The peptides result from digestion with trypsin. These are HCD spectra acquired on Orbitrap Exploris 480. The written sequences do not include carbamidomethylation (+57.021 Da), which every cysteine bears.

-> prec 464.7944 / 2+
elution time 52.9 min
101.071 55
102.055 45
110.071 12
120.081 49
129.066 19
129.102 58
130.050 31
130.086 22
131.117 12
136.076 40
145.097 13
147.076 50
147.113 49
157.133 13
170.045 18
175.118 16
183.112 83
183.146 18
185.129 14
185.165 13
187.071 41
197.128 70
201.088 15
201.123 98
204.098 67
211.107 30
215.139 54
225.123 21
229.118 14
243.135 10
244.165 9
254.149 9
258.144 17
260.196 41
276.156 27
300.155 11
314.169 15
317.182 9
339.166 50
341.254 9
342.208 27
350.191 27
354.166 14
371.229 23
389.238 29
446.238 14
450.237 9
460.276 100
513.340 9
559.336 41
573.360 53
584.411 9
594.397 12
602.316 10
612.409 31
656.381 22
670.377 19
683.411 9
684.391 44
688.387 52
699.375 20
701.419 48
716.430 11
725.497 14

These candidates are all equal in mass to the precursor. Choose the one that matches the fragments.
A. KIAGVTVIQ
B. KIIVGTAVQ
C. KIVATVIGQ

Which one? C, KIVATVIGQ. Matching the b and y ions to the spectrum gives 3 for A, 3 for B and 7 for C.

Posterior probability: 0.99
Peak assignments:
ion	m/z
y2+	204.10
imm Q	101.07
y1+	147.08
y2-NH3+	187.07
y1-NH3+	130.05
b6+	612.41
y7-NH3+	670.38
y1-H2O+	129.07
b7+	725.50
b6-H2O+	594.40
y3-NH3+	300.16
b3+	341.25
b5+	513.34
a6+	584.41
y3+	317.18